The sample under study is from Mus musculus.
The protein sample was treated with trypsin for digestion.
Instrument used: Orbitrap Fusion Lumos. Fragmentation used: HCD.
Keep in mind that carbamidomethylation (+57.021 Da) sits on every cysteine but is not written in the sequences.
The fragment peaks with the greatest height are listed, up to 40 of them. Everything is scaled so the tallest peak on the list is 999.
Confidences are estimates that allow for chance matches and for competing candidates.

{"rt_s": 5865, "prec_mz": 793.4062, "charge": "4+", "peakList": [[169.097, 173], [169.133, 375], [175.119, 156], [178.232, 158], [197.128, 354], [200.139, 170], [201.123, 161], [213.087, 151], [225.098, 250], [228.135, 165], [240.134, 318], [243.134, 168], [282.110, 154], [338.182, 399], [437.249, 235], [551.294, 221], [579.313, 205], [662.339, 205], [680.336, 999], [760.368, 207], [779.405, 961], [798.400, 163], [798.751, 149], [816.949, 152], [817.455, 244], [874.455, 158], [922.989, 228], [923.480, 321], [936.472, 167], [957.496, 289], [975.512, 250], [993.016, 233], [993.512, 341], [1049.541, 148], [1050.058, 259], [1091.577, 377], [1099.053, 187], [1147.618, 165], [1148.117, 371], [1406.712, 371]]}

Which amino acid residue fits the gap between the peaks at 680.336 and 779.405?
A difference of 99.069 is observed; it matches valine (V), residue mass 99.068.

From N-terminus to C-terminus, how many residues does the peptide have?
28 amino acid residues.

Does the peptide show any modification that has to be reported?
Yes: phosphorylation on S12.

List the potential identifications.
SHLVNEVPVLAS(ph)PDLLSEVSEMKQDLIK (near certain)

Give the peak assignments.
1091.577: y9, 1406.712: y12 +SEV, 816.949: y14++ +LL, 874.455: y15++ +D, 922.989: y16++ +P, 225.098: b2 +SH, 338.182: b3 +L, 437.249: b4 +V, 551.294: b5 +N, 680.336: b6 +E, 779.405: b7 +V, 957.496: y17-H3PO4++, 993.016: y18-H3PO4++, 1147.618: y21-H3PO4++, 169.133: VP-CO internal, 197.128: VP internal, 201.123: LS internal, 213.087: PD internal, 817.455: y14++ isotope, 993.512: y18-H3PO4++ isotope, 1148.117: y21-H3PO4++ isotope

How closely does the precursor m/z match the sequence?
m/z (calc) = 793.4068; error = -0.8 ppm.

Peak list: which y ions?
y9, y12, y14, y15 and y16.

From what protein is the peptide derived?
Ankyrin-2 (Ank2, Q8C8R3), residues 1456 to 1483.